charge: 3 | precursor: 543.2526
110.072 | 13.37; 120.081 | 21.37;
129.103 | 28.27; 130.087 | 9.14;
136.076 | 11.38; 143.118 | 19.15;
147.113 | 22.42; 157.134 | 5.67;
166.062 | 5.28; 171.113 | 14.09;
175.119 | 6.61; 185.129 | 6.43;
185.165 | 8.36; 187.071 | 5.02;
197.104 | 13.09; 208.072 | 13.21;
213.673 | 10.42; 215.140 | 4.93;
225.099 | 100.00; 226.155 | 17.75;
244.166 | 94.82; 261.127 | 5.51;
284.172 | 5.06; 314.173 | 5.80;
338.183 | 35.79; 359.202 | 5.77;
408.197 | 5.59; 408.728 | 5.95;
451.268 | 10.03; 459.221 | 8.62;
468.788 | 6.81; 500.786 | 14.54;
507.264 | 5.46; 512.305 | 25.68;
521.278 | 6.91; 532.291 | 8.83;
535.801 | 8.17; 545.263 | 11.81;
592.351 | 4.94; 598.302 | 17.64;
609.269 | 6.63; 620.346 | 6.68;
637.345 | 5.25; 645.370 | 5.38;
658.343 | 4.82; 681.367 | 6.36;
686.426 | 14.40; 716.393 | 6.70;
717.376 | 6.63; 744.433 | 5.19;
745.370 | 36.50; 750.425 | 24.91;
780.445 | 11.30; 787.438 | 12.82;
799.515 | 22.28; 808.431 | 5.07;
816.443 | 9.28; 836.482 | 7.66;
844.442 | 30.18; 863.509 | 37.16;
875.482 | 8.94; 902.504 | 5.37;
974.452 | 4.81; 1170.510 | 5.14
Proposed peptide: VAADTSDC(+57.02)YLTFHK
Probability: 0.99
Mods: carbamidomethylation on C8
Calculated monoisotopic mass: 1626.7348 Da
Explained intensity: 20%
Bond coverage: 8 of 13
Protein match: Cholesteryl ester transfer protein (cetp, Q5U3E2)
Protein positions: 155-168
Stretches of unproven order: V1-A2, A3-T5, D7-C8, T11-F12
Fragment assignments:
110.072 | 13.37 imm. H; 120.081 | 21.37 imm. F;
129.103 | 28.27 y1-H2O; 130.087 | 9.14 y1-NH3;
136.076 | 11.38 imm. Y; 143.118 | 19.15 a2;
147.113 | 22.42 y1; 157.134 | 5.67 unknown;
166.062 | 5.28 unknown; 171.113 | 14.09 b2;
175.119 | 6.61 unknown; 185.129 | 6.43 unknown;
185.165 | 8.36 unknown; 187.071 | 5.02 unknown;
197.104 | 13.09 unknown; 208.072 | 13.21 unknown;
213.673 | 10.42 unknown; 215.140 | 4.93 unknown;
225.099 | 100.00 unknown; 226.155 | 17.75 unknown;
244.166 | 94.82 unknown; 261.127 | 5.51 unknown;
284.172 | 5.06 y2; 314.173 | 5.80 unknown;
338.183 | 35.79 unknown; 359.202 | 5.77 unknown;
408.197 | 5.59 unknown; 408.728 | 5.95 unknown;
451.268 | 10.03 unknown; 459.221 | 8.62 unknown;
468.788 | 6.81 unknown; 500.786 | 14.54 unknown;
507.264 | 5.46 unknown; 512.305 | 25.68 unknown;
521.278 | 6.91 unknown; 532.291 | 8.83 y4;
535.801 | 8.17 unknown; 545.263 | 11.81 b6;
592.351 | 4.94 unknown; 598.302 | 17.64 unknown;
609.269 | 6.63 unknown; 620.346 | 6.68 unknown;
637.345 | 5.25 unknown; 645.370 | 5.38 y5;
658.343 | 4.82 unknown; 681.367 | 6.36 unknown;
686.426 | 14.40 unknown; 716.393 | 6.70 unknown;
717.376 | 6.63 unknown; 744.433 | 5.19 unknown;
745.370 | 36.50 unknown; 750.425 | 24.91 unknown;
780.445 | 11.30 unknown; 787.438 | 12.82 unknown;
799.515 | 22.28 unknown; 808.431 | 5.07 y6;
816.443 | 9.28 unknown; 836.482 | 7.66 unknown;
844.442 | 30.18 unknown; 863.509 | 37.16 unknown;
875.482 | 8.94 unknown; 902.504 | 5.37 unknown;
974.452 | 4.81 unknown; 1170.510 | 5.14 y9

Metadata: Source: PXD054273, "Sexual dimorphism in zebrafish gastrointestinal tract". Material from Danio rerio was analysed. GI tract homogenized in 1% SDS with sonication; proteins run ~2 cm into 12% SDS-PAGE, in-gel reduction, alkylation and trypsin digestion; peptides extracted with formic acid/acetonitrile; label-free LC-MS/MS on Q Exactive HF. Sample details: material: gastrointestinal tract. Protein digestion was performed with trypsin. Spectra were acquired by HCD fragmentation; the instrument was Q Exactive HF.